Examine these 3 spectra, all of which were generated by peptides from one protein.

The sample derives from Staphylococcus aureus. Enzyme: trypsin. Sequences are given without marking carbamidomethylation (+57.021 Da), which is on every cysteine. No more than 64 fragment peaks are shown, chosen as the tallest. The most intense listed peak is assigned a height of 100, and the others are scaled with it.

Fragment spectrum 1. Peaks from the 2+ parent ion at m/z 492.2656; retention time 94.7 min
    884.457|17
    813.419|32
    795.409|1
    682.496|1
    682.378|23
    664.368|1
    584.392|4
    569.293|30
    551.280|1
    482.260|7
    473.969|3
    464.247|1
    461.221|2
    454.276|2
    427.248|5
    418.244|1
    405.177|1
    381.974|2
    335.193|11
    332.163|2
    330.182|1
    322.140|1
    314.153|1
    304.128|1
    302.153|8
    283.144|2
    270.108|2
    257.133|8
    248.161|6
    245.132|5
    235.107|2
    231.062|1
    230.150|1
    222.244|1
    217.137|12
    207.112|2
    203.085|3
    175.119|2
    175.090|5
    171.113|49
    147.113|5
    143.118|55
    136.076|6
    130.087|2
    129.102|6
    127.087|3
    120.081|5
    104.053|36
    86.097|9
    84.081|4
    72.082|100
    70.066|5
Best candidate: VAMLSFSTK (0.99)
Marked peaks:
  72.082 imm. V
  84.081 imm. K-NH3
  86.097 imm. L/I
  104.053 imm. M
  120.081 imm. F
  129.102 y1-H2O
  130.087 y1-NH3
  143.118 a2
  147.113 y1
  171.113 b2
  175.090 int AM-CO
  203.085 int AM
  207.112 int SF-CO
  217.137 int ML-CO
  230.150 y2-H2O
  235.107 int SF
  245.132 int ML
  248.161 y2
  302.153 b3
  304.128 int SFS-H2O
  314.153 int MLS-H2O
  322.140 int SFS
  332.163 int MLS
  335.193 y3
  464.247 y4-H2O
  482.260 y4
  551.280 y5-H2O
  569.293 y5
  664.368 y6-H2O
  682.378 y6
  795.409 y7-H2O
  813.419 y7
  884.457 y8

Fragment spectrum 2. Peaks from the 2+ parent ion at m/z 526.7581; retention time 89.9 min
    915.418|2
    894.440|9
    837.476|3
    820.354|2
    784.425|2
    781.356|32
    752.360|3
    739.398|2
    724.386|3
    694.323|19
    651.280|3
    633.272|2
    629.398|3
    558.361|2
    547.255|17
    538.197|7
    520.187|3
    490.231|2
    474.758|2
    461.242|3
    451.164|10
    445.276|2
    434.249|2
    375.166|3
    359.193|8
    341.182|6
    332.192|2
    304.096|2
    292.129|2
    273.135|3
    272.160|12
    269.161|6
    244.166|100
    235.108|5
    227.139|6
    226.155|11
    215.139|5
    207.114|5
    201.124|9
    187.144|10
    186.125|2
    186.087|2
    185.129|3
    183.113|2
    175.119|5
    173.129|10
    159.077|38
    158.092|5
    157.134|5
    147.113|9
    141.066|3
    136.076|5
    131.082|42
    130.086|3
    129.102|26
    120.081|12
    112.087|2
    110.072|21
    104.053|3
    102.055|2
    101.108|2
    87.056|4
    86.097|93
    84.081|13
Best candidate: SALSFGMDPK (0.99)
Marked peaks:
  84.081 imm. K-NH3
  86.097 imm. L/I
  101.108 imm. K
  104.053 imm. M
  120.081 imm. F
  129.102 y1-H2O
  130.086 y1-NH3
  131.082 a2
  141.066 b2-H2O
  147.113 y1
  157.134 int AL-CO
  159.077 b2
  173.129 int LS-CO
  183.113 int LS-H2O
  185.129 int AL
  201.124 int LS
  207.114 int SF-CO
  226.155 y2-H2O
  227.139 y2-NH3
  235.108 int SF
  244.166 y2
  272.160 b3
  292.129 int SFG
  304.096 int GMD
  341.182 b4-H2O
  359.193 b4
  451.164 int FGMD
  490.231 y4
  547.255 y5
  694.323 b7
  781.356 y7
  894.440 y8

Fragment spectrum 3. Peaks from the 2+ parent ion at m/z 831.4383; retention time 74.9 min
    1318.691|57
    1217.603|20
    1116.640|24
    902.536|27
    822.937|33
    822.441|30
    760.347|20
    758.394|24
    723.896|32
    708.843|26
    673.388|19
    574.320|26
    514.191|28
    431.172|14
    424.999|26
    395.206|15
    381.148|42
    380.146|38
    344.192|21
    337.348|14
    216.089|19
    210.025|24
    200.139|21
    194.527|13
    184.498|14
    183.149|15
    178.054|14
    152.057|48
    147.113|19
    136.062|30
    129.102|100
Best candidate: GSAKSDDVTKVQEAVK (0.99)
Marked peaks:
  129.102 y1-H2O
  147.113 y1
  200.139 int AK
  344.192 b4
  574.320 y5
  673.388 y6
  708.843 b14++
  723.896 y13++
  758.394 b15++
  760.347 b8
  822.441 parent-H2O++
  822.937 parent-NH3++
  902.536 y8
  1116.640 y10
  1318.691 y12

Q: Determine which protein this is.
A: Phosphate acetyltransferase (pta, P65862).

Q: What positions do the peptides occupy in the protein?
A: SALSFGMDPK (188-197), VAMLSFSTK (198-206), GSAKSDDVTKVQEAVK (207-222).

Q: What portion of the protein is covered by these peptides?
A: 35 of 328 residues; coverage 11%.